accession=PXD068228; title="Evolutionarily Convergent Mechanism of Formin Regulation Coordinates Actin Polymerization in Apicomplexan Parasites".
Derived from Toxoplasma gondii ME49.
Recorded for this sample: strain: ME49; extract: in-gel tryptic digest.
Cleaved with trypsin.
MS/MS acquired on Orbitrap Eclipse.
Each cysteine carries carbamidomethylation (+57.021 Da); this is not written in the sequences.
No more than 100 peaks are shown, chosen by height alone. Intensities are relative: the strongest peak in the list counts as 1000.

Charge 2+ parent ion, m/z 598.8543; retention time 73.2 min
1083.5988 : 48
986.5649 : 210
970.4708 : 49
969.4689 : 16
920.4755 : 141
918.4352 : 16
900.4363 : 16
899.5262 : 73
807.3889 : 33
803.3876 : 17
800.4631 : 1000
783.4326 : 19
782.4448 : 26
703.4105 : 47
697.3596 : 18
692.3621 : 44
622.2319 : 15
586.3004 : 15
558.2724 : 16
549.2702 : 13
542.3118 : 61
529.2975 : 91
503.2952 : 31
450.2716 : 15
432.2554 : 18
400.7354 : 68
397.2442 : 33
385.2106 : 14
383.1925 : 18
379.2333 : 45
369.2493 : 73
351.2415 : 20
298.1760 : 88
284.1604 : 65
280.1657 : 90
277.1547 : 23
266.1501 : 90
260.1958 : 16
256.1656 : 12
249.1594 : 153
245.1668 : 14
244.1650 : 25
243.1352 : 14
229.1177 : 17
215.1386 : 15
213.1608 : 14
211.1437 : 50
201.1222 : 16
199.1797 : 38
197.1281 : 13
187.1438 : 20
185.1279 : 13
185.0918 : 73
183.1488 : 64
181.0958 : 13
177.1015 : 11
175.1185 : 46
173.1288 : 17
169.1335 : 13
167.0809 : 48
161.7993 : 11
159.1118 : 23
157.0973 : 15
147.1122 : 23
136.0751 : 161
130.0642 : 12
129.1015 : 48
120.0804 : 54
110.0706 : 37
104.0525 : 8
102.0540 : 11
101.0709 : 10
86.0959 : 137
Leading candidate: LPSVPSLASGIR
Match probability: 99%
Next best: none
Precursor error: +1.3 ppm | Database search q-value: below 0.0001 | Precursor neutral mass: 1195.694 Da | Residues whose order the peaks leave open: S6-L7, S9-I11
Fragment ions: 800.46 [y8], 986.56 [y10], 86.10 [immonium L/I], 280.17 [b3-H2O], 266.15 [int(PSV-H2O)], 298.18 [b3], 185.09 [int(PS)], 369.25 [a4], 899.53 [y9], 400.74 [y8 2+], 284.16 [int(PSV)], 183.15 [a2], 542.31 [y11 2+], 211.14 [b2], 167.08 [int(PS-H2O)], 703.41 [y7], 175.12 [y1], 379.23 [b4-H2O], 397.24 [b4], 503.30 [y5], 782.44 [y8-H2O], 783.43 [y8-NH3], 432.26 [y4], 173.13 [int(SL-CO)], 201.12 [int(SL)], 157.10 [int(PS-CO)], 450.27 [y9 2+], 197.13 [int(VP)], 169.13 [int(VP-CO)], 185.13 [int(LA)]